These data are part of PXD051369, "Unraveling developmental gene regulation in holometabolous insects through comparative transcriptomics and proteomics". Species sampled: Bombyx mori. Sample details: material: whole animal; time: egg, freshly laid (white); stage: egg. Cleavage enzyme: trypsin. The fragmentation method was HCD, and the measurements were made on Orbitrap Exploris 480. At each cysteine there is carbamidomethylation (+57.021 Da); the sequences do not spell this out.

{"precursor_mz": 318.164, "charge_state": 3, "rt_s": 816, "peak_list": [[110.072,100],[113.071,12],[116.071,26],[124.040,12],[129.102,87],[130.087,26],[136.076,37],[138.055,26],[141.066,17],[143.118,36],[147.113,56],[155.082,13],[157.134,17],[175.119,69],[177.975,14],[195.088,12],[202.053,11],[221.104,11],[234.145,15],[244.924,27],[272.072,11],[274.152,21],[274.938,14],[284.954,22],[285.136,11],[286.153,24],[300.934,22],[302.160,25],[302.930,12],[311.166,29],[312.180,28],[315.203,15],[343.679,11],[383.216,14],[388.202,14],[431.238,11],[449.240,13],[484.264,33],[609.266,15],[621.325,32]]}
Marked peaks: 175.119 y1; 312.180 y2; 383.216 y3; 484.264 y4; 621.325 y5; 311.166 y5(2+); 302.160 y5-H2O(2+); 157.134 a2; 110.072 Imm-H
Peptide matches:
1) LAM(ox)HTAHR (0.99)
Formula: C39H65N15O11S | Monoisotopic mass: 951.4709 Da | Matched intensity: 35% | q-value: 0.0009 | From protein: acetyl-CoA C-acyltransferase (A0A8R2R375) | Taxon: Bombyx mori | Neutral mass: 951.470 Da | Order not shown by the fragments: L1-M3